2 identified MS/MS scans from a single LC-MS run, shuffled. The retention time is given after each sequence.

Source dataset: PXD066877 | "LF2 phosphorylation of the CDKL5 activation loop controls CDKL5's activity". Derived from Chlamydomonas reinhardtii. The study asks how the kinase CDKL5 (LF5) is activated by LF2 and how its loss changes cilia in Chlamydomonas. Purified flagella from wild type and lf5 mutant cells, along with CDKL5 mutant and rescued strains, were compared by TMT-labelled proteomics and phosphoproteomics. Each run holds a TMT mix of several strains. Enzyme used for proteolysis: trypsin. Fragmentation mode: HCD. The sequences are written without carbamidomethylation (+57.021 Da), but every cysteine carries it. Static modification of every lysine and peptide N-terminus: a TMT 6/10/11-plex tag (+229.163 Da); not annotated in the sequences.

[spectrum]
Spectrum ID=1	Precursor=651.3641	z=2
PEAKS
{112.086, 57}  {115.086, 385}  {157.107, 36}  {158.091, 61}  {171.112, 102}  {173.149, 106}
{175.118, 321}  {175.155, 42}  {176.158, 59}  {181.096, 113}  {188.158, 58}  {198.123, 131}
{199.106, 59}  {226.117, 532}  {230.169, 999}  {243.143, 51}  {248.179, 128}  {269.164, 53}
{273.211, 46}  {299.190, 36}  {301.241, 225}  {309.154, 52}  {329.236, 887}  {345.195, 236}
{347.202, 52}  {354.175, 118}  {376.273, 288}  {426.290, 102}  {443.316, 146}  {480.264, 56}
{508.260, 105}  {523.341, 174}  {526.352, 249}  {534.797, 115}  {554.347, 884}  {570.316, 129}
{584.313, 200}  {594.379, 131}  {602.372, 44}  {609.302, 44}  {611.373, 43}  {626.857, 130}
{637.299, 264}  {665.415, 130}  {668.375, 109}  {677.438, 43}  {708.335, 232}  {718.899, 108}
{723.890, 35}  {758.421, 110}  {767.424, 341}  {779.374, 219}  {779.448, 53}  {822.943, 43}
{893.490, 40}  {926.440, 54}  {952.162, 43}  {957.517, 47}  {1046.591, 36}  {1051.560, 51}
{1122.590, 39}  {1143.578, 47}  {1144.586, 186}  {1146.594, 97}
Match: DYEAAFK
Posterior probability: 0.99
Other possibilities: -
Peak identities: tag ion 230.17, b1 345.20, y1 376.27, a2 480.26, b2 508.26, y2 523.34, y3 594.38, a3 609.30, b3 637.30, y4 665.42, b4 708.34, b5 779.37, b6 926.44, y6 957.52
RT: 158.3 min

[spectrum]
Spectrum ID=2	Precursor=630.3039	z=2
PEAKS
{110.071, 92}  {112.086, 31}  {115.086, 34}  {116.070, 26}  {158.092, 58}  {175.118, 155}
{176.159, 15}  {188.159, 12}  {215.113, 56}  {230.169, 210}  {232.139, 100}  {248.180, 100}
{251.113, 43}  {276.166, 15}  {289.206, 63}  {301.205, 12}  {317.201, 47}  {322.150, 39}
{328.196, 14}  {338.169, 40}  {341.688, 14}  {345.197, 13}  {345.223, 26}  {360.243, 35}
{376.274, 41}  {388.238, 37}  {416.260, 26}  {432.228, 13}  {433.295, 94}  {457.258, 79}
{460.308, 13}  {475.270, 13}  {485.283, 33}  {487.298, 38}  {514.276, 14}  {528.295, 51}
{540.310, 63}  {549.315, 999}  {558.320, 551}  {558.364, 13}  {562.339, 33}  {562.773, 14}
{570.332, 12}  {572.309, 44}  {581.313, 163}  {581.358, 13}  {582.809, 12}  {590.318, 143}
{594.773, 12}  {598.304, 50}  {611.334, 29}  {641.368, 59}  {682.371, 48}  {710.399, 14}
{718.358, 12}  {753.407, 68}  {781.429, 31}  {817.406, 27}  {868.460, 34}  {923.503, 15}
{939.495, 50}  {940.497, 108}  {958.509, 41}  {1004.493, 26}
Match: SAS[Phospho]AM[Oxidation]AALGR
Posterior probability: 0.99
Other possibilities: -
Peak identities: imm R-17 112.09, y1-17 158.09, y1 175.12, y2-17 215.11, tag ion 230.17, y2 232.14, a1 289.21, b1 317.20, y3-17 328.20, y3 345.22, a2 360.24, b2 388.24, y4 416.26, b3-98 457.26, y5 487.30, b4-98 528.30, y6-64 570.33, parent-98(2+) 581.31, parent-64(2+) 598.30, y7-64 641.37, b7-98 817.41
RT: 109.4 min